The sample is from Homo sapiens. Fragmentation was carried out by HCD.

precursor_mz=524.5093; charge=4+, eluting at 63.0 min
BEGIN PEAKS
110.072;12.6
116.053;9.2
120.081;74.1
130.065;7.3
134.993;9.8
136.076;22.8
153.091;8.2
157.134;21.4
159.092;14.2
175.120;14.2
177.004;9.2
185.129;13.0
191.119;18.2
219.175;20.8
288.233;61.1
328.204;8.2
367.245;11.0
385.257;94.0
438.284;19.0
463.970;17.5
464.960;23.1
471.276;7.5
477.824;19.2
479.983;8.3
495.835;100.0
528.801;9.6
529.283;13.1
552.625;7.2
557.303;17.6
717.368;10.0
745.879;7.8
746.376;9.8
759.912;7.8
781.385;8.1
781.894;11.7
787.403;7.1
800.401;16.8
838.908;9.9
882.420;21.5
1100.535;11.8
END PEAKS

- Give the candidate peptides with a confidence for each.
  LAFSDAGPHVHYGWGDPIR
Conf.: almost certain

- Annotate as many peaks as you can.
  * 175.120 = y1
* 385.257 = y3
* 557.303 = y5
* 800.401 = y7
* 1100.535 = y9
* 717.368 = y12++
* 745.879 = y13++
* 781.385 = y14++
* 838.908 = y15++
* 882.420 = y16++
* 185.129 = b2
* 367.245 = y3-H2O
* 157.134 = a2
* 110.072 = immonium H
* 120.081 = immonium F
* 136.076 = immonium Y
* 159.092 = immonium W
* 746.376 = y13++ 13C
* 781.894 = y14++ 13C